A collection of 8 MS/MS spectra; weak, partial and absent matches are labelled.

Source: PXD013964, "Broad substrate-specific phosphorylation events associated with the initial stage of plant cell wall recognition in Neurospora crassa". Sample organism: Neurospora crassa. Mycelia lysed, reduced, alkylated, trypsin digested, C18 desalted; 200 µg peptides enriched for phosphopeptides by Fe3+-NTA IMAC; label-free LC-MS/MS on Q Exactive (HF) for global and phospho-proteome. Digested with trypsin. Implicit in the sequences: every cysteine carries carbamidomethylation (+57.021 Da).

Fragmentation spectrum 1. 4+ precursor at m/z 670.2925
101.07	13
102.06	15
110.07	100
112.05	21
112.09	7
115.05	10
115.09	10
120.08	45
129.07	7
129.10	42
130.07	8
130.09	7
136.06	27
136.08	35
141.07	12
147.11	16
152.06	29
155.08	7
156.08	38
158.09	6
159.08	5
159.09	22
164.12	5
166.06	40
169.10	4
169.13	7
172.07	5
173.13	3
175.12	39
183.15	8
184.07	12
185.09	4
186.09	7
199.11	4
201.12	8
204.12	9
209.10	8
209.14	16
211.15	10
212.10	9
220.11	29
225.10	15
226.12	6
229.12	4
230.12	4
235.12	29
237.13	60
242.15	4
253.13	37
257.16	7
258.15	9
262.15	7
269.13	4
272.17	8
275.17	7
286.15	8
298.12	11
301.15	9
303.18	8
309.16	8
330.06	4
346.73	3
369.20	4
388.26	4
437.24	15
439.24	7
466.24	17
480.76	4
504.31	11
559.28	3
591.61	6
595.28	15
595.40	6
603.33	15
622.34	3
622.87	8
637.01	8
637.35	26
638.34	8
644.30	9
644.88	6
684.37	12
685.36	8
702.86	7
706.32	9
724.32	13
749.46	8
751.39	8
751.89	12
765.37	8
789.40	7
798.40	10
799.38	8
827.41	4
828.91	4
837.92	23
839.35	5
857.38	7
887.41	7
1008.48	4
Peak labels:
- 175.12: y1
- 303.18: y2
- 466.24: y3
- 595.28: y4
- 724.32: y5
- 839.35: y6
- 115.05: b2
- 186.09: b3
- 286.15: y2-NH3
- 706.32: y5-H2O
- 1008.48: y16-H3PO4^2
- 225.10: b4-H2O
- 158.09: a3
- 101.07: Imm-Q
- 102.06: Imm-E
- 110.07: Imm-H
- 112.09: Imm-R-NH3
- 120.08: Imm-F
- 136.08: Imm-Y
Likeliest peptide: GGAGNAHTYTQRPTLS[Phospho]FDEEYQR, 35%; else GGAGNAHT[Phospho]YTQRPTLSFDEEYQR, 25%; else GGAGNAHTYTQRPT[Phospho]LSFDEEYQR, 15%; else GGAGNAHTYT[Phospho]QRPTLSFDEEYQR, 10%
These differ only in where the modification sits.
Neutral mass: 2677.141 Da

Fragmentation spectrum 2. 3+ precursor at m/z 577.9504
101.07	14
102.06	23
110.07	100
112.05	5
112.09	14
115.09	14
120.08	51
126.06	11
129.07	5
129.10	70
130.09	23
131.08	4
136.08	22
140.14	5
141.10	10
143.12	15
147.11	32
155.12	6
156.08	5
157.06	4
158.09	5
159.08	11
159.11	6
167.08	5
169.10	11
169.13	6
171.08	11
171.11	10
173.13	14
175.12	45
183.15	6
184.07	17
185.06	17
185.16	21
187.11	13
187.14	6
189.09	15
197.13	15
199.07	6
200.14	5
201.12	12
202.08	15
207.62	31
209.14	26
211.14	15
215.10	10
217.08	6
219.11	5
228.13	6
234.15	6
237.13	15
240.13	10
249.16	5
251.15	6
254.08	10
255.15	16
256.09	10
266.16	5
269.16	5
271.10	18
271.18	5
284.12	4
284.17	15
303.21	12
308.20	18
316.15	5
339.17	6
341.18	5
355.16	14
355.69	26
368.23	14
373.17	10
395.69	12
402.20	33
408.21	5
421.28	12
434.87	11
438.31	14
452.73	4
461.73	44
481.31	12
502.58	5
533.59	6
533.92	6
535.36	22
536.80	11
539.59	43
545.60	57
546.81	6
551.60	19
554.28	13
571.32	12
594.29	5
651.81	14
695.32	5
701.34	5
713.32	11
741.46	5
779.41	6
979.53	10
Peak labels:
- 147.11: y1
- 234.15: y2
- 571.32: y5
- 779.41: y7
- 979.53: y9
- 546.81: y10^2
- 202.08: b2
- 129.10: y1-H2O
- 130.09: y1-NH3
- 184.07: b2-H2O
- 185.06: b2-NH3
- 271.10: b3-H3PO4
- 110.07: Imm-H
Likeliest peptide: SNS[Phospho]ISALSLAHHLSSK, 60%; else SNSIS[Phospho]ALSLAHHLSSK, 30%
These differ only in where the modification sits.
Neutral mass: 1730.829 Da

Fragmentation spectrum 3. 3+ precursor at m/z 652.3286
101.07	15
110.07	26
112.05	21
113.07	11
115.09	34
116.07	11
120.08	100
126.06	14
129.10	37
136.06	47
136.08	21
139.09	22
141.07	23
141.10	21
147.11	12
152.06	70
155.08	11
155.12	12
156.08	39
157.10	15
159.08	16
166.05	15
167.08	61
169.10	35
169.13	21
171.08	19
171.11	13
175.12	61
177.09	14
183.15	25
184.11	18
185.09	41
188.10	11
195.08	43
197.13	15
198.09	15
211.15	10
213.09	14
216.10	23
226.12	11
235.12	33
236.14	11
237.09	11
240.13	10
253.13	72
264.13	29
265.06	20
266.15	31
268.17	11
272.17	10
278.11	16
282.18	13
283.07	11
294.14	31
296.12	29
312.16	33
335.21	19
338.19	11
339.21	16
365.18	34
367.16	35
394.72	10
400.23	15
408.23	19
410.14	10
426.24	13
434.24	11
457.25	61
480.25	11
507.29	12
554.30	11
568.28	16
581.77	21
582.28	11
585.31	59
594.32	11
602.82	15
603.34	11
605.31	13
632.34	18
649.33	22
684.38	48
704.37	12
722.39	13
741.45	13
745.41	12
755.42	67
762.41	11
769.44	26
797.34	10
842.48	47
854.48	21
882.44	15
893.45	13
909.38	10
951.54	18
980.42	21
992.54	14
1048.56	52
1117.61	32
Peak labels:
- 175.12: y1
- 400.23: y4
- 457.25: y5
- 585.31: y6
- 684.38: y7
- 755.42: y8
- 854.48: y9
- 951.54: y10
- 216.10: b2
- 554.30: b6
- 568.28: y6-NH3
- 1117.61: y12-H3PO4
- 198.09: b2-H2O
- 296.12: b3-NH3
- 367.16: b4-NH3
- 480.25: b5-NH3
- 722.39: b8-H2O
- 101.07: a1
- 188.10: a2
- 226.12: int PGA
- 268.17: int PVA
- 282.18: int PAL
- 339.21: int PALG
- 426.24: int PALGS
Likeliest peptide: QSPALGSVPS[Phospho]PVAVQGPGAR, 60%; else QSPALGS[Phospho]VPSPVAVQGPGAR, 40%
These differ only in where the modification sits.
Neutral mass: 1953.964 Da

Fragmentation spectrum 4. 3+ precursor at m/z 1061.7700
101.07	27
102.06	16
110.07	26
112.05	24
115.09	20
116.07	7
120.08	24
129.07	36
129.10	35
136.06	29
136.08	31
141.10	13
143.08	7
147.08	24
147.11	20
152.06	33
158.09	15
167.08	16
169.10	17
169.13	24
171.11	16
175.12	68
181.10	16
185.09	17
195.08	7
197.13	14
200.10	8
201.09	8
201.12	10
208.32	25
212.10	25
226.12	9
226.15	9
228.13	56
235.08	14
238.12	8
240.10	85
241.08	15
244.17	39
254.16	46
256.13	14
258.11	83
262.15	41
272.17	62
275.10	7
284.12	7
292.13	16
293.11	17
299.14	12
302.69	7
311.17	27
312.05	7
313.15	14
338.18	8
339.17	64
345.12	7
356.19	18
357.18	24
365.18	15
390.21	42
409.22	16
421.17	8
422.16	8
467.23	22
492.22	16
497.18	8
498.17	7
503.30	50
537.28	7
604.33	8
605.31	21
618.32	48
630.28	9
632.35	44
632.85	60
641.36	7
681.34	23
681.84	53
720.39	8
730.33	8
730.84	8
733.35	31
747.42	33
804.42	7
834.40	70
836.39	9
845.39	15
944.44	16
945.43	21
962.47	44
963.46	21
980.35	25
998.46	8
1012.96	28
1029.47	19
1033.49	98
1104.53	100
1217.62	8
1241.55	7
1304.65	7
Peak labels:
- 175.12: y1
- 262.15: y2
- 390.21: y3
- 503.30: y4
- 618.32: y5
- 733.35: y6
- 834.40: y7
- 1033.49: y9
- 1104.53: y10
- 1217.62: y11
- 1304.65: y12
- 258.11: b2
- 357.18: b3
- 158.09: y1-NH3
- 944.44: y8-H2O
- 945.43: y8-NH3
- 240.10: b2-H2O
- 241.08: b2-NH3
- 339.17: b3-H2O
- 467.23: b4-H2O
- 630.28: b5-H2O
- 102.06: a1
- 356.19: int QVQ
- 421.17: int QYE
- 101.07: Imm-Q
- 136.08: Imm-Y
Likeliest peptide: EQVQYEEDDAES[Phospho]TQM[Oxidation]SLAAQTDDIQSR, 50%; else EQVQYEEDDAEST[Phospho]QM[Oxidation]SLAAQTDDIQSR, 25%; else EQVQYEEDDAESTQM[Oxidation]S[Phospho]LAAQTDDIQSR, 15%
These differ only in where the modification sits.
Neutral mass: 3182.288 Da

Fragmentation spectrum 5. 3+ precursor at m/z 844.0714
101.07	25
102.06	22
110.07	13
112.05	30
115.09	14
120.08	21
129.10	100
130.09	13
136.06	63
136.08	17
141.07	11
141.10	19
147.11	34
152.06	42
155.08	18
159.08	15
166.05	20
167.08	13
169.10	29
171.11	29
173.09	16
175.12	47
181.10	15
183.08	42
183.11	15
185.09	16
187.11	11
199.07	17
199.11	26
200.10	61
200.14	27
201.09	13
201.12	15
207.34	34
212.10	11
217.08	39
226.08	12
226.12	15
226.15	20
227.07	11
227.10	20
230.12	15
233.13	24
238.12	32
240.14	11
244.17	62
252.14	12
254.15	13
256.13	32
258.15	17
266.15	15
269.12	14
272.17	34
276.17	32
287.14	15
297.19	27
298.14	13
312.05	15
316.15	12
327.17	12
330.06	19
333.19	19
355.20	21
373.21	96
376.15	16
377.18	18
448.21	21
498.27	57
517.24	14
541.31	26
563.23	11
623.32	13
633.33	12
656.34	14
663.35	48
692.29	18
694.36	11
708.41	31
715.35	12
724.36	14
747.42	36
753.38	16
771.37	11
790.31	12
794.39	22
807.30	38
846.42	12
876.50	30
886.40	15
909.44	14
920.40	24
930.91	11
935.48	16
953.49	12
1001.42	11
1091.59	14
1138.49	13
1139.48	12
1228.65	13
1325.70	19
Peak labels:
- 147.11: y1
- 373.21: y3
- 187.11: y3^2
- 846.42: y8
- 1228.65: y12
- 1325.70: y13
- 663.35: y13^2
- 129.10: y1-H2O
- 130.09: y1-NH3
- 258.15: y2-H2O
- 355.20: y3-H2O
- 623.32: b7-H3PO4
- 790.31: b8-H2O
- 909.44: b10-H3PO4
- 101.07: a1
- 200.14: a2
- 102.06: Imm-E
Likeliest peptide: QVS[Phospho]PASASAQPTPPATLASDTVPEK, 60%; else QVSPAS[Phospho]ASAQPTPPATLASDTVPEK, 25%; else QVSPASAS[Phospho]AQPTPPATLASDTVPEK, 5%
These differ only in where the modification sits.
Neutral mass: 2529.192 Da

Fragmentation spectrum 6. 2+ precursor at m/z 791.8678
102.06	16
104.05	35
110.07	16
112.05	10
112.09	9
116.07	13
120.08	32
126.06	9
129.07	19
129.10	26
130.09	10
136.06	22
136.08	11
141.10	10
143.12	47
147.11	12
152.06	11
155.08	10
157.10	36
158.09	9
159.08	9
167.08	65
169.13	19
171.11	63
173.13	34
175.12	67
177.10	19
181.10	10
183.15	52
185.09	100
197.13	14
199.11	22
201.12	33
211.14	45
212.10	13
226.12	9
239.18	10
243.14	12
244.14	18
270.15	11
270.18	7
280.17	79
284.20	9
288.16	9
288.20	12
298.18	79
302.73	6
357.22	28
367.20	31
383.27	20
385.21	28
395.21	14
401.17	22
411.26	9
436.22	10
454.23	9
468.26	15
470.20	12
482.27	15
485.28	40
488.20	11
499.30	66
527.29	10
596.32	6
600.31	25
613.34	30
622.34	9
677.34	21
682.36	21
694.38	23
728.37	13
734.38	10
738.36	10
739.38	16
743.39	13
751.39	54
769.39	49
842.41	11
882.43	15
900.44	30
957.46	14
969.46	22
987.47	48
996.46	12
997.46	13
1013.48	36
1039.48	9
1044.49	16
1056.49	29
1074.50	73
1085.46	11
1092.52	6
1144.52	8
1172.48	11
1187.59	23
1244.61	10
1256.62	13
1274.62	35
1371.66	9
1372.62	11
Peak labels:
- 175.12: y1
- 288.20: y2
- 499.30: y4
- 613.34: y5
- 1085.46: y9
- 1172.48: y10
- 211.14: b2
- 298.18: b3
- 411.26: b4
- 158.09: y1-NH3
- 482.27: y4-NH3
- 596.32: y5-NH3
- 682.36: y6-H3PO4
- 769.39: y7-H3PO4
- 900.44: y8-H3PO4
- 987.47: y9-H3PO4
- 1074.50: y10-H3PO4
- 1187.59: y11-H3PO4
- 1274.62: y12-H3PO4
- 1371.66: y13-H3PO4
- 280.17: b3-H2O
- 183.15: a2
- 270.18: a3
- 383.27: a4
- 270.15: int SLS-H2O
- 288.16: int SLS
- 385.21: int PSLS
- 104.05: Imm-M
- 112.09: Imm-R-NH3
Likeliest peptide: IPSLSSMSS[Phospho]NPNLR, 95%; else IPSLSSMS[Phospho]SNPNLR, 5%
These differ only in where the modification sits.
Precursor error: -0.7 ppm
Cleavages seen: 8 of 13
Neutral mass: 1581.721 Da
Residues the ladder does not order: I1-P2, S6-S9, P11-N12

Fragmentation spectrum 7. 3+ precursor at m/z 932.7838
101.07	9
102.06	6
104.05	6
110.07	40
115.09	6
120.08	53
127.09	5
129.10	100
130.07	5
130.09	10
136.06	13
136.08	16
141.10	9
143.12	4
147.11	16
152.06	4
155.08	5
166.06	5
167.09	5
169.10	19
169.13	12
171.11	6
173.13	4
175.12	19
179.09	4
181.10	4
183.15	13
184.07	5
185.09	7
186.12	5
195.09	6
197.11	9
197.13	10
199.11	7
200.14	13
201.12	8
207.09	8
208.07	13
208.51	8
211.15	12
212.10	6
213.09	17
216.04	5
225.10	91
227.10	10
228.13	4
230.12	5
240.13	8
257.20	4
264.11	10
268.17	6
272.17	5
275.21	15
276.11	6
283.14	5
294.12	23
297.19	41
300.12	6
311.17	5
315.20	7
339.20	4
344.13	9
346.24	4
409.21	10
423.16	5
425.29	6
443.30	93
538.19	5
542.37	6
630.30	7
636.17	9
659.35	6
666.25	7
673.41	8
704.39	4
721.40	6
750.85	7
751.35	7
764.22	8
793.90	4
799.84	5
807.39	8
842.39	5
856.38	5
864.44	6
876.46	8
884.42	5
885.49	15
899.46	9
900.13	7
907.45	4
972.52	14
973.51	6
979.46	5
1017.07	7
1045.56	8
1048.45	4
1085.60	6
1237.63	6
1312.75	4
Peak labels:
- 147.11: y1
- 275.21: y2
- 346.24: y3
- 443.30: y4
- 542.37: y5
- 673.41: y6
- 885.49: y8
- 972.52: y9
- 1085.60: y10
- 1312.75: y13
- 1017.07: y19^2
- 225.10: b2
- 636.17: b5
- 764.22: b6
- 799.84: b14^2
- 856.38: b15^2
- 129.10: y1-H2O
- 130.09: y1-NH3
- 257.20: y2-H2O
- 425.29: y4-H2O
- 1237.63: y23-H3PO4^2
- 207.09: b2-H2O
- 294.12: b3-H3PO4
- 423.16: b4-H3PO4
- 538.19: b5-H3PO4
- 666.25: b6-H3PO4
- 1048.45: b9-H3PO4
- 750.85: b14-H3PO4^2
- 807.39: b15-H3PO4^2
- 907.45: b17-H3PO4^2
- 197.11: a2
- 900.13: prec-H3PO4^3
- 228.13: int GGL
- 268.17: int VPA
- 297.19: int PAK
- 300.12: int SPD
- 339.20: int PIQ
- 344.13: int PDM
- 101.07: Imm-Q
- 102.06: Imm-E
- 104.05: Imm-M
- 110.07: Imm-H
- 751.35: b14-H3PO4^2 13C
Likeliest peptide: SHS[Phospho]EDQPREPIQGGLLSPDMVPAKK, 99%
Precursor error: -0.6 ppm
Cleavages seen: 14 of 24
Neutral mass: 2795.330 Da
Residues the ladder does not order: S1-H2, S3-D5, P7-Q12, P18-D19

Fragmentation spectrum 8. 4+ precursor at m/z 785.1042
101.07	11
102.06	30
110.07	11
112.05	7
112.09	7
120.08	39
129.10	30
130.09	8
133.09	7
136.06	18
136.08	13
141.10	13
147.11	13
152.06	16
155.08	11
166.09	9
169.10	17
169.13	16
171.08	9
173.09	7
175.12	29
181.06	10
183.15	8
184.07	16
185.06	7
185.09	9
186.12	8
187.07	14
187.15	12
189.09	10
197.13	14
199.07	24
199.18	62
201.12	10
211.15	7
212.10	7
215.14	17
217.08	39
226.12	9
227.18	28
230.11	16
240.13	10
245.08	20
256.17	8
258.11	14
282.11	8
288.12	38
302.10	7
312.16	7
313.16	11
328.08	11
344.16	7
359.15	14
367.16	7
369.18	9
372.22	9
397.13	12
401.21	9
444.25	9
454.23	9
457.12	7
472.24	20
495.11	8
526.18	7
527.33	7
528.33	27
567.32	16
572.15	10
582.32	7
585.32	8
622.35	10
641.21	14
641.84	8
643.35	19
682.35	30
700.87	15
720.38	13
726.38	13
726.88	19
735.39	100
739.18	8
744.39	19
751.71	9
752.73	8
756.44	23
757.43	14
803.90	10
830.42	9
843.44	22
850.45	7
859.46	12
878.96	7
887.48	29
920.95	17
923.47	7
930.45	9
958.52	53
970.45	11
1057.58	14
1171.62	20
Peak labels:
- 147.11: y1
- 372.22: y3
- 528.33: y4
- 643.35: y5
- 756.44: y6
- 887.48: y7
- 444.25: y7^2
- 958.52: y8
- 1057.58: y9
- 1171.62: y10
- 700.87: y12^2
- 843.44: y15^2
- 227.18: b2
- 585.32: b6
- 129.10: y1-H2O
- 130.09: y1-NH3
- 641.84: y11-NH3^2
- 567.32: b6-H2O
- 199.18: a2
- 240.13: int AAP
- 258.11: int DAA
- 288.12: int TDA
- 302.10: int DEG
- 344.16: int TQN
- 359.15: int TDAA
- 401.21: int LTDA
- 495.11: int PS[Phospho]DD
- 739.18: int PS[Phospho]DDED
- 101.07: Imm-Q
- 102.06: Imm-E
- 112.09: Imm-R-NH3
Likeliest peptide: LLTDAAPS[Phospho]DDEDEGDLTQNVAMIDRPQK, 70%; else LLT[Phospho]DAAPSDDEDEGDLTQNVAMIDRPQK, 20%
These differ only in where the modification sits.
Neutral mass: 3136.388 Da